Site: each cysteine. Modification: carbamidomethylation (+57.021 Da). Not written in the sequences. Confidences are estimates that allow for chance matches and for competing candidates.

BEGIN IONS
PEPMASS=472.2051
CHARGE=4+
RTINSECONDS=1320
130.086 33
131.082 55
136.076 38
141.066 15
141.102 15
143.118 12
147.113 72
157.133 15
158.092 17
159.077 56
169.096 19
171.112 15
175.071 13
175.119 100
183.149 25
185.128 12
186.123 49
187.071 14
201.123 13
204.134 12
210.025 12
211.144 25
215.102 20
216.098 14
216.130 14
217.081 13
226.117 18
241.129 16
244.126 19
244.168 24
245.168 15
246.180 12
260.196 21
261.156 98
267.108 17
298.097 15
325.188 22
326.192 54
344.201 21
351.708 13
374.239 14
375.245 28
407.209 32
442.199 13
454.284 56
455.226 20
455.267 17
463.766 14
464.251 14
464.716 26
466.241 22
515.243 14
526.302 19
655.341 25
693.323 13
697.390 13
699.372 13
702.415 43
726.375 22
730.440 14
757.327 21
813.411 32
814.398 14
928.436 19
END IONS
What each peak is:
- 147.113: y1+
- 260.196: y2+
- 526.302: y4+
- 655.341: y5+
- 726.375: y6+
- 813.411: y7+
- 407.209: y7++
- 928.436: y8+
- 464.716: y8++
- 515.243: y9++
- 130.086: y1-NH3+
- 186.123: a2+
ID: NVCHGSDSTDSAEHEIK
Confidence: 0.99
PTMs: only the fixed ones
Explained intensity: 23%
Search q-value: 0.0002
Neutral mass: 1884.791 Da

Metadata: This sample is of Ectocarpus siliculosus origin. The sample: strain: Ec32; material: histones from isolated nuclei; extract: acid-extracted histones, SDS-PAGE gel band, protease digest. Protease used: trypsin. Fragment spectra were generated by HCD and measured on Q Exactive HF-X.